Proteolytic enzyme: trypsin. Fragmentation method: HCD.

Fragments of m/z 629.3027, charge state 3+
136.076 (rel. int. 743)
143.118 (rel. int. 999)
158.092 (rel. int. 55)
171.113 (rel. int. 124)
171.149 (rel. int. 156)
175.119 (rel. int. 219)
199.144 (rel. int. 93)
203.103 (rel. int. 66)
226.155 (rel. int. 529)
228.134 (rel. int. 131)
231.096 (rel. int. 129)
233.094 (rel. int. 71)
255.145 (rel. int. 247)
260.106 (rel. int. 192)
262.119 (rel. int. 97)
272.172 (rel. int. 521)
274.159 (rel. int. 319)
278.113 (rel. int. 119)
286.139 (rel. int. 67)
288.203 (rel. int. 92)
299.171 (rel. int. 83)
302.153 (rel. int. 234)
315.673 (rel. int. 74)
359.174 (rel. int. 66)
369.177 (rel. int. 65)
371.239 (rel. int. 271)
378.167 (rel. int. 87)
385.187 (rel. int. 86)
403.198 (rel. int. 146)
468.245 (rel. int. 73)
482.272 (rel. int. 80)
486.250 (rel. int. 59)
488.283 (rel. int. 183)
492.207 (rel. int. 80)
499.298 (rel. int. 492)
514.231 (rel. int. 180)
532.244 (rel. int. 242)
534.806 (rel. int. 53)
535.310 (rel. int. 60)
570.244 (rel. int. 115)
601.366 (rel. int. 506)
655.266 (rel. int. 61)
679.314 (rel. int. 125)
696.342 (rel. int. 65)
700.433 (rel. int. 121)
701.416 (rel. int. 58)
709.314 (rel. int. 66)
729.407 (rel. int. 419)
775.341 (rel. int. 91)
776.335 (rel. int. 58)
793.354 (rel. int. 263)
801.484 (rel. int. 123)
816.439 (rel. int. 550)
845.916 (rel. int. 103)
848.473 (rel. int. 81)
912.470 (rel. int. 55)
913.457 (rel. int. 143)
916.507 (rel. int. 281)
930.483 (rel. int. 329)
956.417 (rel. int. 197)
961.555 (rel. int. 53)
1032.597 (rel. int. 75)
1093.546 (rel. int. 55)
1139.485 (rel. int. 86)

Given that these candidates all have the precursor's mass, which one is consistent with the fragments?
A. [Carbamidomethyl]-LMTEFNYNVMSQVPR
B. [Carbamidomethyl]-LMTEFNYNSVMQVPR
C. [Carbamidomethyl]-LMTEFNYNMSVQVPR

B fits best.

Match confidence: 90%
Marked peaks: 143.118 a1, 136.076 Y immonium, 816.439 y7, 272.172 y2, 499.298 y4, 729.407 y6, 930.483 y8, 274.159 a2, 371.239 y3, 793.354 b6, 255.145 y2-NH3, 532.244 b4, 302.153 b2, 175.119 y1, 956.417 b7, 260.106 internal MQ, 514.231 b4-H2O, 403.198 b3, 913.457 y8-NH3, 228.134 internal QV, 231.096 internal TE, 679.314 b5, 171.113 b1, 278.113 internal NY, 262.119 internal FN, 775.341 b6-H2O, 378.167 internal TEF, 385.187 b3-H2O, 1139.485 b9-H2O, 492.207 internal TEFN, 482.272 y4-NH3, 315.673 y5²⁺, 233.094 internal MT, 359.174 internal VMQ, 203.103 internal TE-CO, 776.335 b6-NH3, 1093.546 y9, 912.470 y8-H2O, 158.092 y1-NH3